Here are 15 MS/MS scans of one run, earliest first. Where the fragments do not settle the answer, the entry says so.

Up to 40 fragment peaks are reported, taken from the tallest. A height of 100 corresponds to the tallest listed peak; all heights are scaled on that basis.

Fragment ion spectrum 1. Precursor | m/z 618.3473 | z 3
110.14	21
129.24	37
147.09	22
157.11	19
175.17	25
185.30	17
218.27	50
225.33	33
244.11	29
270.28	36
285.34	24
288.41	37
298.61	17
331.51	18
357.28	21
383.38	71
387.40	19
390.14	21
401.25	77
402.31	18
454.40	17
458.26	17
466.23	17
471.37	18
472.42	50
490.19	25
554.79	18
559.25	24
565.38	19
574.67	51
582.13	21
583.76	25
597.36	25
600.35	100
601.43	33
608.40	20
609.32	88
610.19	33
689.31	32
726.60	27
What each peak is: none
Assignment: none found

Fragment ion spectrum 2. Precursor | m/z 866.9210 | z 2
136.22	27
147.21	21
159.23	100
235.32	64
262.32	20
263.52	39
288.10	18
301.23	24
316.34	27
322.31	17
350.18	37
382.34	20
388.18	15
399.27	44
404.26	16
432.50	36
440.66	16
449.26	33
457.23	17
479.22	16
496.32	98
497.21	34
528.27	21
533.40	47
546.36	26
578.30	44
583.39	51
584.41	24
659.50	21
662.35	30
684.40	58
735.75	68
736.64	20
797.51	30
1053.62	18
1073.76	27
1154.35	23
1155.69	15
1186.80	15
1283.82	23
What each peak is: 136.22 immonium Y, 147.21 y1+, 159.23 immonium W, 235.32 a2+, 262.32 y2+, 399.27 y3+, 449.26 b3+, 479.22 y4-NH3+, 496.32 y4+, 497.21 y4+ isotope, 578.30 b4+, 583.39 y5+, 584.41 y5+ isotope, 662.35 b5-NH3+, 684.40 y6+, 735.75 y13++ or b13++, 797.51 y7+, 1053.62 y10+, 1283.82 y12+
Assignment: VYWETGAQITSPHDK picked at isotope +1 (confidence 90%)

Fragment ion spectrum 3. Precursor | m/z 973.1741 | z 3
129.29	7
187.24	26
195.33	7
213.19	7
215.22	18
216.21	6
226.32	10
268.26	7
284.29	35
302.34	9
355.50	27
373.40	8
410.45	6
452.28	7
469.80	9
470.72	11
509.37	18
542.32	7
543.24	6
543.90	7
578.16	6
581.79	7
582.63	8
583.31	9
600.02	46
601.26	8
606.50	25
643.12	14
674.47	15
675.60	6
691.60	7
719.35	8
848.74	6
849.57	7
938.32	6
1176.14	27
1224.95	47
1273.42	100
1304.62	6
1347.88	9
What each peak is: 187.24 a2+, 215.22 b2+, 284.29 b3-H2O+ or b6++, 302.34 b3+, 355.50 b4-H2O+, 373.40 b4+, 452.28 b5-H2O+, 469.80 y8++, 583.31 y5-NH3+, 674.47 y12++, 719.35 y20+++, 849.57 y24+++, 1176.14 y22++, 1224.95 y23++, 1273.42 y24++, 1347.88 y12+
Assignment: DVSAPPPVSKPPAPTQ(deam)PSPQPQIPC(cam)PAR (confidence 55%) / DVSAPPPVSKPPAPTQPSPQ(deam)PQIPC(cam)PAR (confidence 10%) / DVSAPPPVSKPPAPTQPSPQPQIPC(cam)PAR picked at isotope +1 (confidence 10%) / other (confidence 25%)

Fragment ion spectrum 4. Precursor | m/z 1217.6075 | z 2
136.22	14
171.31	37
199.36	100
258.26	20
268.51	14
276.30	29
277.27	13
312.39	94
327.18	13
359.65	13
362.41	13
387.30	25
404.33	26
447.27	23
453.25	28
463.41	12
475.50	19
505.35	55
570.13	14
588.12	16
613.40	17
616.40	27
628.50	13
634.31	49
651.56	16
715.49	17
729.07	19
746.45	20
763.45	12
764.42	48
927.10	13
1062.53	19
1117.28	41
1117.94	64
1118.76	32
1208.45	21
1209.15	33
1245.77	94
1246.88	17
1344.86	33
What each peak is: 136.22 immonium Y, 171.31 a2+, 199.36 b2+, 258.26 y2-H2O+, 276.30 y2+, 312.39 b3+, 387.30 y3-NH3+, 404.33 y3+, 447.27 a4+, 475.50 b4+, 505.35 y4+, 616.40 y5-H2O+, 634.31 y5+, 746.45 b7-H2O+ or y6-NH3+, 763.45 y6+, 764.42 b7+, 1117.94 y10+, 1118.76 y10+ isotope, 1245.77 y11+, 1246.88 y11+ isotope, 1344.86 y12+
Assignment: VVLYSSDYYVKPVASEETQEK (confidence 99%)

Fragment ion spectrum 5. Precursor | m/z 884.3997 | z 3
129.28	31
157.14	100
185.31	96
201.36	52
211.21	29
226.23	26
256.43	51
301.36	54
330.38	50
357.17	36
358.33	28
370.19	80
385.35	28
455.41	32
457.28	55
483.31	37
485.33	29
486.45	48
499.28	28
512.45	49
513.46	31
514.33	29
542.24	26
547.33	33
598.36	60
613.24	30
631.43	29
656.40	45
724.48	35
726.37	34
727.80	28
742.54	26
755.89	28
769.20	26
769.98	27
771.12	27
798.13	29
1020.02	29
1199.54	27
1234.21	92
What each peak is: 129.28 y1-H2O+, 157.14 a2+, 185.31 b2+, 256.43 b3+, 301.36 y3+, 385.35 b4+, 457.28 y4+, 485.33 b9++, 613.24 b6+, 724.48 b7-H2O+, 742.54 b7+, 755.89 y13++, 1020.02 y18++, 1234.21 y22++
Assignment: ALAEEVEVQDGPN(deam)DDGEM(ox)FMRPGK (confidence 40%) / ALAEEVEVQDGPNDDGEM(ox)FMRPGK picked at isotope +1 (confidence 20%) / ALAEEVEVQDGPN(deam)DDGEMFM(ox)RPGK (confidence 20%) / other (confidence 20%)

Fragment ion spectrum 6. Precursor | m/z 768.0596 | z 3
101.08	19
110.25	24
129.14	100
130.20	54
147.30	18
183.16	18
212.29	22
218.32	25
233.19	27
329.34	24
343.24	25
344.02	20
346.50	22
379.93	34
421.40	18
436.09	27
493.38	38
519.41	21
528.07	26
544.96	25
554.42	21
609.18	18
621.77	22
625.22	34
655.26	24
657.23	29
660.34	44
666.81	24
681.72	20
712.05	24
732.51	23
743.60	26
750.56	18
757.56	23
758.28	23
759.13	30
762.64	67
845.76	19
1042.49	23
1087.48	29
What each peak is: 101.08 a1+, 110.25 immonium H, 129.14 y1-H2O+, 147.30 y1+, 218.32 y2+, 343.24 b3+, 436.09 b8++, 493.38 y4+, 528.07 b10++, 757.56 b7+, 758.28 y6+, 1042.49 b18++, 1087.48 y9+ or y19++
Assignment: KVDGQQTIIAC(cam)IESHQFQAK picked at isotope +1 (confidence 90%)

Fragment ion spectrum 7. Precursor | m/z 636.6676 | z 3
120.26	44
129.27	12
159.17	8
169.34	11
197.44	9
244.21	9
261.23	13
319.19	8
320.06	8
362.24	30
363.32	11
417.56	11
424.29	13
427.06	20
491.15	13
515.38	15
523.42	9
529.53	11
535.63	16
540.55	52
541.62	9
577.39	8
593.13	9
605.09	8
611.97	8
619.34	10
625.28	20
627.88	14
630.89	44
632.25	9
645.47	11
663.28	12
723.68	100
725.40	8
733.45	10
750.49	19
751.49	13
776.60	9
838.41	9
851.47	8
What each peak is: 120.26 immonium F, 129.27 b2++ or y1-H2O+, 244.21 y2-NH3+, 261.23 y2+, 319.19 b6++, 362.24 y6++, 417.56 b8-H2O++, 424.29 y3+, 523.42 b5-NH3+, 535.63 b10++, 540.55 b5+, 541.62 b5+ isotope, 593.13 b11++, 723.68 y6+, 733.45 b7-NH3+ or b14-H2O++, 750.49 b7+, 838.41 y7+, 851.47 b8+
Assignment: KQGLLPLTFADPSDYNK picked at isotope +1 (confidence 90%)

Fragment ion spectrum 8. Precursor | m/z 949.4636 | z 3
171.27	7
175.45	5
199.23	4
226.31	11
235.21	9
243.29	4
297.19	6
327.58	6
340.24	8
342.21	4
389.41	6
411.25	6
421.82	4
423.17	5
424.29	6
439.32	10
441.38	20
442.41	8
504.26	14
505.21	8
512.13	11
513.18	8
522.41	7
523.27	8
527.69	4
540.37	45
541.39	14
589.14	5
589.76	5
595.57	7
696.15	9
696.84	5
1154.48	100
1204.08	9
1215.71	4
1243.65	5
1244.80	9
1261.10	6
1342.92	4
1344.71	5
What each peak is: 171.27 a2+, 175.45 y1+, 199.23 b2+, 327.58 b3+, 424.29 b4-NH3+, 441.38 b4+, 442.41 b4+ isotope, 540.37 b5+, 541.39 b5+ isotope, 595.57 y4+, 696.15 b12++, 1243.65 y10+, 1342.92 y11+
Assignment: TPQNVPYQDLPHLVNADGQYLFC(cam)R picked at isotope +1 (confidence 65%) / other (confidence 35%)

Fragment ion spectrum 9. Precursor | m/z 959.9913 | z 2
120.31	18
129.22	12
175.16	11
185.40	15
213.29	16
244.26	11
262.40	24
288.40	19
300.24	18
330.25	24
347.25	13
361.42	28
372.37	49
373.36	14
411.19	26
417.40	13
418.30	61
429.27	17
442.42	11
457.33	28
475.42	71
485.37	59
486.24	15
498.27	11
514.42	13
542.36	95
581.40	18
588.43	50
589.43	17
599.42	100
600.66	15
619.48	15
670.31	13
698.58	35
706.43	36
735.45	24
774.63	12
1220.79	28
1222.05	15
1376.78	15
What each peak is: 175.16 y1+, 213.29 b2+, 288.40 y2+, 300.24 b3+, 411.19 b4-H2O+, 417.40 y3+, 429.27 b4+, 514.42 a5+, 542.36 b5+, 581.40 b6-H2O+, 599.42 b6+, 619.48 y5+, 698.58 b7+, 706.43 y6+
Assignment: VLSELGVDAQ(deam)SLSAMEIR (confidence 35%) / other (confidence 65%)

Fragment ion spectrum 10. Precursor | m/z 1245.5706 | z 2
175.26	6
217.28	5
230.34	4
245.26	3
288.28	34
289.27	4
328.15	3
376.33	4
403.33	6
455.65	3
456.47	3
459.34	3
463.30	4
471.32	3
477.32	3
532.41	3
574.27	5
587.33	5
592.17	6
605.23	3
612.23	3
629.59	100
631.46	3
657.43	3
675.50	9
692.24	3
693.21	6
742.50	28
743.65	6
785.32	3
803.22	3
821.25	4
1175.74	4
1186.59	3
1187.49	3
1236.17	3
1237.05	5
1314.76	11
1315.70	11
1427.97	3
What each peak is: 175.26 y1+, 217.28 b2+, 288.28 y2+, 403.33 y3+, 463.30 b4+, 532.41 y4+, 574.27 b5-H2O+, 592.17 b5+, 629.59 y5+, 675.50 b6-H2O+, 693.21 b6+, 742.50 y6+, 743.65 y6+ isotope, 803.22 b7-H2O+, 821.25 b7+, 1175.74 b10+, 1186.59 y10+, 1187.49 y10+ isotope, 1236.17 prec-H2O++, 1314.76 y12+, 1315.70 y12+ isotope, 1427.97 y13+
Assignment: SEMDETQIQLAGDDVDLPEDLR picked at isotope +1 (confidence 90%)

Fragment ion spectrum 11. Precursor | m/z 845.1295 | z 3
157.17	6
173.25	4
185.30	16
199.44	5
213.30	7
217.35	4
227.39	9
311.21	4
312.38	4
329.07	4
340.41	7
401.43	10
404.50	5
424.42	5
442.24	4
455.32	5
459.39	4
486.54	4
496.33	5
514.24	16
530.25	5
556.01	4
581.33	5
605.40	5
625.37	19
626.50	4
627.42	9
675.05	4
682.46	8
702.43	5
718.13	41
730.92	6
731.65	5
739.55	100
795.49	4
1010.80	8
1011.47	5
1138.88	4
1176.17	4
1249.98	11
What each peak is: 185.30 b2+, 401.43 b4+, 442.24 y4-NH3+, 496.33 b5-H2O+, 514.24 b5+, 530.25 y5+, 627.42 b6+, 702.43 y7+, 739.55 y22-H2O+++, 1010.80 y20++
Assignment: ALDTLIQSGPALSHLVSQTAAQVGR (confidence 90%)

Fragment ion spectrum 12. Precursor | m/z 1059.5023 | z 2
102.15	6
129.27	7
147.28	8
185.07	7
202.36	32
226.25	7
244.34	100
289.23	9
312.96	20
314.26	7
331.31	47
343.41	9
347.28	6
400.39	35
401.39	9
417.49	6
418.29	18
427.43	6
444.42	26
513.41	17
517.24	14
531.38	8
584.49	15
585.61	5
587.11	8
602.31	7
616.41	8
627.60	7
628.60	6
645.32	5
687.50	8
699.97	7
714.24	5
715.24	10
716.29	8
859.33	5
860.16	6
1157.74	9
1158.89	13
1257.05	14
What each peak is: 129.27 y1-H2O+, 147.28 y1+, 185.07 b2-NH3+, 202.36 b2+, 226.25 y2-H2O+, 244.34 y2+, 314.26 b3-NH3+, 331.31 b3+, 343.41 y3+, 400.39 y4+, 401.39 y4+ isotope, 427.43 b4-NH3+, 444.42 b4+, 513.41 y5+, 584.49 y6+, 585.61 y6+ isotope, 1157.74 y11+
Assignment: NSEIC(cam)QEVQAVC(cam)DALGVPK picked at isotope +1 (confidence 85%) / other (confidence 15%)

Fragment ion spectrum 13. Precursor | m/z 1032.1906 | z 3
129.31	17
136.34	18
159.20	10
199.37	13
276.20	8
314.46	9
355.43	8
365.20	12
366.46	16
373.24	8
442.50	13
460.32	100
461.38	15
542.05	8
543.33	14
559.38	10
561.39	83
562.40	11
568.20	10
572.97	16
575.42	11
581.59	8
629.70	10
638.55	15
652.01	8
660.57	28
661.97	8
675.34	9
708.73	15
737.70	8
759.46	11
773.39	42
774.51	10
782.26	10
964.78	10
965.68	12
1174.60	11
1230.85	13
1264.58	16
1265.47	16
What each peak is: 129.31 y1-H2O+, 136.34 immonium Y, 159.20 immonium W, 276.20 y2+, 355.43 b3+, 460.32 y4+, 461.38 y4+ isotope, 543.33 y5-H2O+, 561.39 y5+, 562.40 y5+ isotope, 638.55 b12++, 660.57 y6+, 773.39 y7+, 774.51 y7+ isotope, 782.26 b15++, 1230.85 y11+
Assignment: KILGQEGDASYLASEISTWDGVIVTPSEK picked at isotope +1 (confidence 75%) / KILGQ(deam)EGDASYLASEISTWDGVIVTPSEK (confidence 10%) / other (confidence 15%)
The extra dalton could be deamidation or an isotope peak.

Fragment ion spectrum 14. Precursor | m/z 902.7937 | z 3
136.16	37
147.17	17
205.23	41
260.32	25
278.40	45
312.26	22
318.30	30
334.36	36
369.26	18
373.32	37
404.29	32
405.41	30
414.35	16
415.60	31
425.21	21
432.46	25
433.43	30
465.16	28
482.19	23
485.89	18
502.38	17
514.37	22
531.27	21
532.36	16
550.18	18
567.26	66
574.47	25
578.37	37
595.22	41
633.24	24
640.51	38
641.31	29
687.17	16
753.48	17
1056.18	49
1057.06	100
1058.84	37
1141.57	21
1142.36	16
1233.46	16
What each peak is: 136.16 immonium Y, 147.17 y1+, 260.32 y2+, 278.40 b2+, 373.32 y3+, 425.21 b3+, 465.16 b4-NH3+, 482.19 b4+, 502.38 y9++, 567.26 y10++ or a5+, 578.37 b5-NH3+, 595.22 b5+, 640.51 y6+, 753.48 y7+, 1056.18 y18++, 1141.57 y20++
Assignment: YNM(ox)GLPVDFDQYNELHLPAVILK picked at isotope +1 (confidence 80%) / YNM(ox)GLPVDFDQYN(deam)ELHLPAVILK (confidence 5%) / other (confidence 15%)
The extra dalton could be deamidation or an isotope peak.

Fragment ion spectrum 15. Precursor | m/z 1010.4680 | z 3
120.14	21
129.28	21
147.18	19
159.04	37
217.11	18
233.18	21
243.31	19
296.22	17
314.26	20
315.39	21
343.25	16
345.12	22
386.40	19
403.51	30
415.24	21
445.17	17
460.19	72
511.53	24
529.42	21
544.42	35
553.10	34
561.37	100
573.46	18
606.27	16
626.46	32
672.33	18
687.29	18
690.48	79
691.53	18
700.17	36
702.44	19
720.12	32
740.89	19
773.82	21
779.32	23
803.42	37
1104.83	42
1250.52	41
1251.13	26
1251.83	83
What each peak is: 120.14 immonium F, 147.18 y1+, 159.04 immonium W, 233.18 a2+, 243.31 b2-H2O+, 386.40 y3-NH3+, 403.51 y3+, 460.19 y4+, 553.10 y9++, 561.37 y5+, 606.27 b5+, 672.33 y6-H2O+, 690.48 y6+ or b13++, 702.44 b6-H2O+, 720.12 b6+, 740.89 b14++, 803.42 y7+, 1104.83 y9+
Assignment: FLDDN(deam)NIVTSSGDTTC(cam)ALWDIETGQQK (confidence 40%) / FLDDNNIVTSSGDTTC(cam)ALWDIETGQQK picked at isotope +1 (confidence 40%) / FLDDNN(deam)IVTSSGDTTC(cam)ALWDIETGQQK (confidence 10%) / other (confidence 10%)

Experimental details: Sample source (organism): Mus musculus. The study profiles the retinal proteome of three inherited retinal degeneration mouse models (rd10, RhoP23H/WT and Rpe65 knockout) against age- and sex-matched wild-type mice to find shared disease pathways and drug targets in retinitis pigmentosa. Cohorts were raised at two institutions and measured in three facilities with data-dependent or data-independent acquisition. The runs here are P23H heterozygous retinas from one data-dependent acquisition cohort. The sample: material: retina; genotype: RhoP23H/WT heterozygous; health: retinitis pigmentosa model (autosomal dominant). Proteins were proteolysed with trypsin. MS2 spectra: HCD, acquired on Orbitrap Fusion Lumos. Fragment m/z values are accurate only to about 0.5.